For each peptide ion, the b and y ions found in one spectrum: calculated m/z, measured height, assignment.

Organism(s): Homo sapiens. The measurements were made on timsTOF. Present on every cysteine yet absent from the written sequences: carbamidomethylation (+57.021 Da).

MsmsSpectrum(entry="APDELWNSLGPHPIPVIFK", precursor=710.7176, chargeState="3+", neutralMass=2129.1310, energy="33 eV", ions=[(294.181, 35, "y2"), (413.167, 100, "b4"), (526.251, 44, "b5"), (652.890, 90, "y12++"), (709.911, 47, "y13++"), (813.523, 26, "y7"), (981.528, 60, "y17++"), (1026.489, 31, "b9")])

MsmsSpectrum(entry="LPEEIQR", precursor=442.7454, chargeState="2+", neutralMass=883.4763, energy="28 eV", ions=[(303.178, 28, "y2"), (416.262, 19, "y3"), (469.229, 30, "b4"), (545.304, 100, "y4"), (674.347, 91, "y5"), (771.400, 86, "y6")])

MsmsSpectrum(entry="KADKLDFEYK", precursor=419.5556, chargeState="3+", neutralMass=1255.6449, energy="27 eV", ions=[(310.176, 100, "y2"), (439.219, 71, "y3"), (443.261, 33, "b4"), (471.750, 95, "y7++"), (474.245, 87, "b8++"), (529.264, 20, "y8++"), (564.782, 37, "y9++"), (586.287, 82, "y4"), (671.372, 76, "b6"), (701.314, 75, "y5"), (814.398, 88, "y6")])

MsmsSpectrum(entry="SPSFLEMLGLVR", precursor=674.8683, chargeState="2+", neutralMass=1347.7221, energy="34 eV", ions=[(387.271, 17, "y3"), (419.193, 74, "b4"), (444.293, 88, "y4"), (557.377, 84, "y5"), (688.417, 65, "y6"), (792.360, 39, "b7"), (817.460, 60, "y7"), (905.444, 36, "b8"), (930.544, 100, "y8"), (1164.645, 30, "y10")])

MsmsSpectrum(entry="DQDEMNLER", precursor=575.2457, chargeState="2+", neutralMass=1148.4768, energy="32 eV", ions=[(244.093, 100, "b2"), (359.120, 84, "b3"), (417.246, 58, "y3"), (531.289, 35, "y4"), (662.329, 31, "y5"), (791.372, 87, "y6"), (906.399, 54, "y7"), (1034.457, 22, "y8")])

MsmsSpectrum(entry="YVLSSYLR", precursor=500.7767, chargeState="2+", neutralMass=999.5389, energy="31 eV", ions=[(263.139, 25, "b2"), (376.223, 9, "b3"), (451.266, 14, "y3"), (538.298, 21, "y4"), (550.287, 16, "b5"), (625.330, 29, "y5"), (738.414, 100, "y6"), (837.483, 13, "y7")])

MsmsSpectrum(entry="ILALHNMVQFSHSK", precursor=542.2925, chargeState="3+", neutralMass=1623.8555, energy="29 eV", ions=[(227.175, 54, "b2"), (234.145, 51, "y2"), (458.236, 30, "y4"), (605.304, 16, "y5"), (607.790, 100, "y10++"), (662.398, 24, "b6"), (664.332, 15, "y11++"), (699.851, 54, "y12++"), (733.363, 35, "y6"), (756.393, 54, "y13++"), (892.507, 22, "b8"), (963.472, 20, "y8"), (1077.515, 6, "y9")])

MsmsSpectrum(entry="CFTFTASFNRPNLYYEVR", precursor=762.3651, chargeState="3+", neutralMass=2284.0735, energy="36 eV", ions=[(274.187, 31, "y2"), (308.106, 39, "b2"), (403.230, 56, "y3"), (409.154, 56, "b3"), (556.222, 30, "b4"), (566.293, 25, "y4"), (605.322, 44, "y9++"), (665.306, 22, "b11++"), (729.357, 75, "y5"), (735.878, 45, "y11++"), (778.869, 47, "b13++"), (779.394, 41, "y12++"), (814.913, 39, "y13++"), (842.441, 41, "y6"), (865.436, 42, "y14++"), (938.971, 100, "y15++"), (956.484, 29, "y7"), (989.495, 97, "y16++"), (1053.536, 33, "y8"), (1063.029, 39, "y17++")])

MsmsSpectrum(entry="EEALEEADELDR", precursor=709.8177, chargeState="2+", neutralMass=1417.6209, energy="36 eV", ions=[(290.146, 6, "y2"), (330.130, 32, "b3"), (403.230, 22, "y3"), (443.214, 71, "b4"), (532.273, 67, "y4"), (572.256, 36, "b5"), (647.299, 36, "y5"), (718.337, 32, "y6"), (772.336, 15, "b7"), (847.379, 94, "y7"), (976.422, 100, "y8"), (1089.506, 37, "y9"), (1160.543, 31, "y10")])

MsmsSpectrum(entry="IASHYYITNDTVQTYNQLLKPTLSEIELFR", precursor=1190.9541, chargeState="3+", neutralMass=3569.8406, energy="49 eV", ions=[(409.219, 49, "b4"), (435.271, 62, "y3"), (572.283, 87, "b5"), (735.346, 32, "b6"), (804.389, 78, "b14++"), (848.430, 41, "b7"), (1097.099, 62, "y18++"), (1120.055, 100, "b19++"), (1184.103, 33, "b20++"), (1204.657, 47, "y10"), (1283.153, 61, "b22++"), (1332.752, 22, "y11"), (1362.216, 61, "y23++"), (1581.822, 64, "y26++")])

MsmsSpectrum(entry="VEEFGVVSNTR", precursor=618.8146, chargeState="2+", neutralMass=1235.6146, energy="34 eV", ions=[(229.118, 28, "b2"), (477.242, 64, "y4"), (505.229, 31, "b4"), (562.251, 14, "b5"), (576.310, 100, "y5"), (675.378, 33, "y6"), (732.400, 68, "y7"), (879.468, 5, "y8"), (1008.511, 6, "y9"), (1137.553, 22, "y10")])

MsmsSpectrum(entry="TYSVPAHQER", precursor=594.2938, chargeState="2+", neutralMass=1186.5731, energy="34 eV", ions=[(265.118, 16, "b2"), (304.162, 24, "y2"), (352.150, 15, "b3"), (432.220, 13, "y3"), (451.219, 12, "b4"), (569.279, 9, "y4"), (640.316, 10, "y5"), (737.369, 100, "y6"), (756.367, 6, "b7"), (836.437, 14, "y7"), (923.469, 26, "y8"), (1013.469, 6, "b9"), (1086.533, 8, "y9")])